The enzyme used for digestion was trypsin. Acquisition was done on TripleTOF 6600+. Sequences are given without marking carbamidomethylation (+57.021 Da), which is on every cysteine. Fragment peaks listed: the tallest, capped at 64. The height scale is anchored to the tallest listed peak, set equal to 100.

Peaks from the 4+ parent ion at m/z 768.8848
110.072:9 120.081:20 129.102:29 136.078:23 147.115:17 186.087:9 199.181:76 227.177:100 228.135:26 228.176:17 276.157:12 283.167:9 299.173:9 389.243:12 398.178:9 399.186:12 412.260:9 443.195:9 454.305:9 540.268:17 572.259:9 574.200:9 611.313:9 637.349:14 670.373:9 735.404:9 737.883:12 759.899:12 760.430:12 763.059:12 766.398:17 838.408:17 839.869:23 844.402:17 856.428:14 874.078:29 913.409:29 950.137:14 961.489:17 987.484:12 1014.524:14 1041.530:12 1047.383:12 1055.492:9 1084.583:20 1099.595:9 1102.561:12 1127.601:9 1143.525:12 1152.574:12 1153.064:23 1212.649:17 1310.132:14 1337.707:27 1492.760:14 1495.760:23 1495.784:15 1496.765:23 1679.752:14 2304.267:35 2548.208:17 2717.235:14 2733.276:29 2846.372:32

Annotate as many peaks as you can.
147.12 y1, 276.16 y2, 389.24 y3, 637.35 y5, 766.40 y6, 1212.65 y10, 1495.76 y12, 1152.57 y18(2+), 2548.21 y20, 1310.13 y21(2+), 2733.28 y22, 2846.37 y23, 227.18 b2, 454.31 b4, 129.10 y1-H2O, 199.18 a2, 299.17 int(INA), 412.26 int(LINA), 120.08 imm(F), 136.08 imm(Y), 1496.77 y12 iso1

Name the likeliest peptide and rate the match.
LLINAEDTCYQKQPWNGFKEFTIEK (near certain, 99%)

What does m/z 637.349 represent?
m/z 637.349: y5, the last 5 residues (FTIEK), charge 1+.